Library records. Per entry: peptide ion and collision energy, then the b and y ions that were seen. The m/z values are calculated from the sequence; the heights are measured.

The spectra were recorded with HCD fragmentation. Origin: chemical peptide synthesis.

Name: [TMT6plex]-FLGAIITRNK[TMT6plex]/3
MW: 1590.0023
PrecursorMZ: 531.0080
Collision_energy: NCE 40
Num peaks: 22
323.714 5 y3(2+)
374.237 6 y4(2+)
376.276 31 y1
377.239 44 b1
430.779 5 y5(2+)
487.321 3 y6(2+)
490.319 60 y2
522.840 3 y7(2+)
547.344 33 b3
551.351 33 y8(2+)
607.893 34 y9(2+)
618.381 100 b4
646.420 2 y3
731.465 61 b5
747.467 5 y4
844.549 14 b6
860.552 6 y5
945.597 7 b7
973.636 4 y6
1044.673 3 y7
1101.694 11 y8
1214.778 6 y9

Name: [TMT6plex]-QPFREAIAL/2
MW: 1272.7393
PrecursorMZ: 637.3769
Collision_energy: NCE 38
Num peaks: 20
132.102 14 y1
203.139 24 y2
316.223 1 y3
358.229 100 b1
379.729 16 b4(2+)
444.250 21 b5(2+)
455.282 2 b2
458.766 3 y8(2+)
479.769 42 b6(2+)
536.311 40 b7(2+)
571.830 35 b8(2+)
602.350 13 b3
672.404 4 y6
758.451 2 b4
819.472 3 y7
887.494 3 b5
916.525 81 y8
958.531 6 b6
1071.615 4 b7
1142.652 2 b8

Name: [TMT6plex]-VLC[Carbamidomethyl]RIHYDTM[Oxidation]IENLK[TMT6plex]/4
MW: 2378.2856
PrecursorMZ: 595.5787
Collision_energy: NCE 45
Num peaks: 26
245.184 1 y2(2+)
329.239 16 b1
336.871 3 b6(3+)
376.276 97 y1
379.731 22 b4(2+)
429.567 27 b8(3+)
436.273 7 b5(2+)
442.323 10 b2
463.250 3 b9(3+)
489.360 32 y2
496.786 6 y6(2+)
504.802 63 b6(2+)
586.334 12 b7(2+)
602.353 4 b3
603.403 39 y3
643.847 100 b8(2+)
686.355 13 y9(2+)
694.371 24 b9(2+)
732.445 12 y4
758.454 4 b4
767.889 5 b10(2+)
845.529 2 y5
871.539 3 b5
969.492 2 y13(2+)
1008.597 2 b6
1286.688 3 b8

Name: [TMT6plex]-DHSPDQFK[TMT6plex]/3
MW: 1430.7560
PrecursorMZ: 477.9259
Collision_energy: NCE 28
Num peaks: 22
241.632 14 b2(2+)
262.176 4 y2(2+)
285.148 30 b3(2+)
326.205 4 y3(2+)
333.674 6 b4(2+)
345.197 11 b1
376.276 78 y1
383.718 1 y4(2+)
391.188 78 b5(2+)
432.245 83 y5(2+)
455.217 60 b6(2+)
475.761 20 y6(2+)
482.256 51 b2
523.344 97 y2
528.751 7 b7(2+)
544.290 2 y7(2+)
569.288 100 b3
651.403 46 y3
766.430 28 y4
781.368 19 b5
863.482 12 y5
909.426 2 b6

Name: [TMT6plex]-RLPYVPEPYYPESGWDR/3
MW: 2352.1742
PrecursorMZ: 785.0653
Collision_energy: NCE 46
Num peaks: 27
175.119 100 y1
193.639 21 b1(2+)
250.181 6 b2(2+)
290.146 7 y2
298.708 20 b3(2+)
380.239 40 b4(2+)
386.271 62 b1
423.691 2 y7(2+)
429.774 19 b5(2+)
476.225 4 y3
478.300 13 b6(2+)
499.355 12 b2
533.247 10 y4
542.821 17 b7(2+)
591.348 7 b8(2+)
596.408 9 b3
620.279 48 y5
749.321 17 y6
759.471 42 b4
846.374 49 y7
858.540 19 b5
955.593 1 b6
1009.437 11 y8
1084.635 11 b7
1172.501 4 y9
1269.553 9 y10
1495.649 1 y12

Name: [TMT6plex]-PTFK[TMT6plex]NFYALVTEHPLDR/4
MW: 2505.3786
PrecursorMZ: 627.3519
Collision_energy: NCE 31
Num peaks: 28
175.119 24 y1
250.645 6 y4(2+)
319.174 21 y5(2+)
383.696 4 y6(2+)
403.230 4 y3
434.220 11 y7(2+)
466.802 6 b4(2+)
483.754 7 y8(2+)
500.283 90 y4
523.824 17 b5(2+)
540.296 3 y9(2+)
575.339 5 b3
575.814 1 y10(2+)
597.358 35 b6(2+)
637.342 31 y5
669.708 20 b13(3+)
678.889 31 b7(2+)
714.408 100 b8(2+)
766.384 18 y6
770.950 89 b9(2+)
778.096 17 b16(3+)
820.484 32 b10(2+)
867.432 47 y7
871.008 17 b11(2+)
935.529 36 b12(2+)
966.500 17 y8
1079.584 6 y9
1150.621 6 y10

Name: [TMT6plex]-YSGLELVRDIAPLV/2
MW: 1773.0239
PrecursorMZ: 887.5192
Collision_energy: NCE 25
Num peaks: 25
231.170 2 y2
328.223 83 y3
393.234 25 b1
399.260 14 y4
480.266 12 b2
512.344 3 y5
537.287 4 b3
574.337 7 b8(2+)
631.851 59 b9(2+)
650.371 9 b4
688.393 28 b10(2+)
723.911 100 b11(2+)
772.438 26 b12(2+)
779.414 15 b5
783.472 9 y7
828.980 93 b13(2+)
882.541 9 y8
892.498 8 b6
991.566 7 b7
995.625 16 y9
1124.667 7 y10
1294.773 6 y12
1375.778 7 b10
1381.805 15 y13
1446.815 41 b11

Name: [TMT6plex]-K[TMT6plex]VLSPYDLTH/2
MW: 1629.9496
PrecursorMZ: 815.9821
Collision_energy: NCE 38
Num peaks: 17
156.077 100 y1
257.124 25 y2
370.208 5 y3
485.235 4 y4
573.868 3 b6(2+)
587.428 33 b1
631.381 93 b7(2+)
686.497 20 b2
687.924 8 b8(2+)
738.447 2 b9(2+)
745.352 4 y6
799.581 21 b3
886.613 19 b4
1146.729 2 b6
1261.756 27 b7
1374.840 3 b8
1475.887 2 b9

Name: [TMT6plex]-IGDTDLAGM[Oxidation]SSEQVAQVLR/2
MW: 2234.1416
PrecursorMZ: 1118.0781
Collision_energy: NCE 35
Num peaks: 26
175.119 29 y1
288.203 7 y2
343.254 38 b1
387.271 7 y3
400.276 11 b2
515.303 100 b3
586.367 13 y5
616.350 9 b4
685.436 7 y6
731.377 98 b5
813.494 23 y7
844.461 34 b6
915.498 38 b7
942.537 10 y8
972.520 21 b8
1029.569 29 y9
1116.601 25 y10
1119.555 5 b9
1206.587 2 b10
1293.619 1 b11
1320.658 4 y12
1391.695 4 y13
1504.779 7 y14
1550.721 3 b13
1720.853 5 y16
1892.902 2 y18

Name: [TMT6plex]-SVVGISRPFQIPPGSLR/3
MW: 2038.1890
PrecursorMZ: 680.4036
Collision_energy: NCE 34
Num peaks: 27
175.119 61 y1
313.685 22 y6(2+)
317.202 23 b1
416.271 19 b2
464.793 84 b7(2+)
515.339 23 b3
529.309 14 y5
556.317 6 y10(2+)
572.361 23 b4
586.853 12 b9(2+)
626.362 100 y6
650.882 62 b10(2+)
677.883 10 y12(2+)
685.445 26 b5
707.424 91 b11(2+)
739.446 22 y7
755.951 6 b12(2+)
762.936 28 y14(2+)
772.477 12 b6
812.470 34 y15(2+)
832.988 15 b14(2+)
862.004 25 y16(2+)
867.505 22 y8
876.504 49 b15(2+)
933.046 28 b16(2+)
1111.626 57 y10
1413.842 5 b11

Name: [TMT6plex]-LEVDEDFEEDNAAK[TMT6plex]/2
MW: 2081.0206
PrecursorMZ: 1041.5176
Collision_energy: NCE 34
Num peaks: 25
343.254 60 b1
376.276 91 y1
447.313 53 y2
472.297 100 b2
518.350 29 y3
571.365 36 b3
632.393 100 y4
686.392 97 b4
747.420 24 y5
815.435 21 b5
876.462 21 y6
930.462 67 b6
1005.505 10 y7
1077.530 11 b7
1152.573 28 y8
1206.573 12 b8
1267.600 7 y9
1335.615 7 b9
1396.643 10 y10
1450.642 13 b10
1511.670 6 y11
1564.685 3 b11
1610.738 3 y12
1635.722 3 b12
1739.781 2 y13

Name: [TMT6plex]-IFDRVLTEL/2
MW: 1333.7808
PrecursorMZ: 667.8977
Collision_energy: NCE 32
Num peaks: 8
343.254 33 b1
381.229 33 b4(2+)
487.305 17 b6(2+)
537.829 17 b7(2+)
602.350 100 b8(2+)
605.350 50 b3
730.446 33 y6
992.541 17 y8

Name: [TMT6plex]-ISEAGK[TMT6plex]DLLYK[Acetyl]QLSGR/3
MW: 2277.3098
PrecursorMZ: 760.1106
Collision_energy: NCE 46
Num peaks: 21
175.119 41 y1
232.140 15 y2
319.172 19 y3
343.254 50 b1
430.286 20 b2
432.257 18 y4
522.826 8 b6(2+)
559.329 37 b3
560.330 21 y9(2+)
580.340 100 b7(2+)
630.366 11 b4
636.882 37 b8(2+)
687.387 15 b5
693.424 25 b9(2+)
730.421 21 y6
774.956 10 b10(2+)
860.501 9 y13(2+)
893.484 13 y7
1006.568 16 y8
1119.652 40 y9
1234.679 12 y10